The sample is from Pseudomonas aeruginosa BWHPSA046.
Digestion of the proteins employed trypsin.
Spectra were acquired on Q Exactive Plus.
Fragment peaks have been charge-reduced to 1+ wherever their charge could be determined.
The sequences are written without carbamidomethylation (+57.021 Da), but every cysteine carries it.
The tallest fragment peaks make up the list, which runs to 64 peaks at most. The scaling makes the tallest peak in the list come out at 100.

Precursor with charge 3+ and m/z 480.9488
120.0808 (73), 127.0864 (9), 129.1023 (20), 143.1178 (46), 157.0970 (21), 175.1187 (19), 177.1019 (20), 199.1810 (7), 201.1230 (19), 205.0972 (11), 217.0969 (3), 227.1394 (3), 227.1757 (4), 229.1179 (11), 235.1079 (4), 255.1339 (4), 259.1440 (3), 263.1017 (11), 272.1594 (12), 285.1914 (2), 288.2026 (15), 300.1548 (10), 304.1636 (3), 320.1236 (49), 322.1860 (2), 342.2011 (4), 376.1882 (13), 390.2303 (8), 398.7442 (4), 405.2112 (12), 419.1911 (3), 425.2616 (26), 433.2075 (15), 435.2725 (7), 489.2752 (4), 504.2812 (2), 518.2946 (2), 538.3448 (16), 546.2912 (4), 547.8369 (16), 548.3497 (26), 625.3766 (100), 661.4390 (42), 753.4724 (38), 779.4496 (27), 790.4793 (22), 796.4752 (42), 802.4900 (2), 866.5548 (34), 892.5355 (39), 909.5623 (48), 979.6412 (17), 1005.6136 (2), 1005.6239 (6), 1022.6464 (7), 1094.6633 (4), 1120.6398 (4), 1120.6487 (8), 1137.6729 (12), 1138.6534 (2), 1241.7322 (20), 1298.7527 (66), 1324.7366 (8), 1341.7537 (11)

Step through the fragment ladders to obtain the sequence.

Converting the precursor at m/z 480.9488 (3+) to neutral mass gives 1439.825 Da.

Reading from the C-terminal end, the y series starts at water plus a proton (19.018):
y1 175.1187: +156.1009 = R
y2 288.2026: +113.0839 = L/I
y3 425.2616: +137.0590 = H
y4 538.3448: +113.0832 = L/I
y5 625.3766: +87.0318 = S
y6 796.4752: +171.0986 = K(+43.01)
y7 909.5623: +113.0871 = L/I
y8 1022.6464: +113.0841 = L/I
y9 1137.6729: +115.0265 = D
y11 1341.7537: +204.0808 = a gap that may be F + G (this step gives no order)
Spacing between the final y ion and MH+: 99.08 = V

Start at 1.007 (a proton) and follow the b series from the N-terminus:
b(n) 157.0970: +156.0897 = a gap that may be R, or G + V (this step gives no order)
b(n) 304.1636: +147.0666 = F
b(n) 419.1911: +115.0275 = D

From b 157.0970, y 1341.7537 and the neutral mass: 57.01 = G

VGFDILK(+43.01)SLHLR matches; calculated mass 1439.825 Da. The mass differences alone cannot distinguish L from I.

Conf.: good
Assigned peaks: immonium F at 120.0808 | a2 at 129.1023 | b2 at 157.0970 | y1 at 175.1187 | internal GF-CO at 177.1019 | internal IL-CO at 199.1810 | internal SL at 201.1230 | internal GF at 205.0972 | internal IL at 227.1757 | internal DI at 229.1179 | internal FD-CO at 235.1079 | internal FD at 263.1017 | internal LK(+43.01) at 285.1914 | y2 at 288.2026 | b3 at 304.1636 | internal GFD at 320.1236 | internal DIL at 342.2011 | internal FDI at 376.1882 | y6-NH3^2 at 390.2303 | y6^2 at 398.7442 | b4 at 419.1911 | y3 at 425.2616 | internal GFDI at 433.2075 | y4 at 538.3448 | y5 at 625.3766 | y6-NH3 at 779.4496 | y6 at 796.4752 | y7-NH3 at 892.5355 | y7 at 909.5623 | y8-NH3 at 1005.6239 | y8 at 1022.6464 | y9-NH3 at 1120.6487 | y9 at 1137.6729 | y11-NH3 at 1324.7366 | y11 at 1341.7537